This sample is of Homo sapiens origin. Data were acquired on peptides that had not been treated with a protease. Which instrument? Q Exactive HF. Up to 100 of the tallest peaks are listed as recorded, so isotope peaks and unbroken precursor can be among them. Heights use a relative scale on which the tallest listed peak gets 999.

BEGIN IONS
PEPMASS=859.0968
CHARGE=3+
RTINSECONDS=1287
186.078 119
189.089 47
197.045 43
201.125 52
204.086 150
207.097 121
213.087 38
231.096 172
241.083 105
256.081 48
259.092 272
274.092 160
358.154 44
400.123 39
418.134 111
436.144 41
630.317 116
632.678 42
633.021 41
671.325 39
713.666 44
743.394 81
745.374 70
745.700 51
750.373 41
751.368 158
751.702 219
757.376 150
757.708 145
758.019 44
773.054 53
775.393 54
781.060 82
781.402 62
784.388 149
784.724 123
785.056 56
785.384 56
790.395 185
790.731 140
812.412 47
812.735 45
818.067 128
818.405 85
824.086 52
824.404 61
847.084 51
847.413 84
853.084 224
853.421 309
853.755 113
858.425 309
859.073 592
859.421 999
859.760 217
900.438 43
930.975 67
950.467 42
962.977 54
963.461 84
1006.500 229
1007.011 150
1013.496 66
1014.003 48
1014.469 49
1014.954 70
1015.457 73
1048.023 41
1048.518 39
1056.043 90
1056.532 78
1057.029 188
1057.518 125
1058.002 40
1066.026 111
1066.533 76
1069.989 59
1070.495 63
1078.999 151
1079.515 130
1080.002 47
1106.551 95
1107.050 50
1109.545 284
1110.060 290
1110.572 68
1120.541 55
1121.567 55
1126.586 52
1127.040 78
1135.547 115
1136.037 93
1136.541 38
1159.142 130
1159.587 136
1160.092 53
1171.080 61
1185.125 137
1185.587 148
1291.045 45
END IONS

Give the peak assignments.
853.421 parent-H2O+++ isotope, 1110.060 y20++ isotope, 1109.545 y20++, 259.092 b2, 853.084 parent-H2O+++, 1057.029 y19-H2O++, 231.096 a2, 751.368 y12-NH3++, 1078.999 b19++, 1185.125 b21++, 1159.142 y21++, 1079.515 b19++ isotope, 1057.518 b11, 207.097 y2, 1135.547 b20++, 853.755 parent-H2O+++ 2nd isotope, 1066.026 y19++, 241.083 b2-H2O, 1136.037 b20++ isotope, 1127.040 b20-NH3++, 1066.533 y19++ isotope, 1015.457 b18++ isotope, 1014.954 b18++, 1110.572 y20++ 2nd isotope, 930.975 y16++, 1070.495 b19-H2O++ isotope, 1069.989 b19-H2O++, 773.054 y21+++, 1126.586 b20-H2O++, 1080.002 b19++ 2nd isotope, 189.089 y2-H2O, 358.154 b3, 950.467 b17++, 1136.541 b20++ 2nd isotope

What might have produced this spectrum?
EEVSGNVSPGTRREYHTEKLVTS (secure)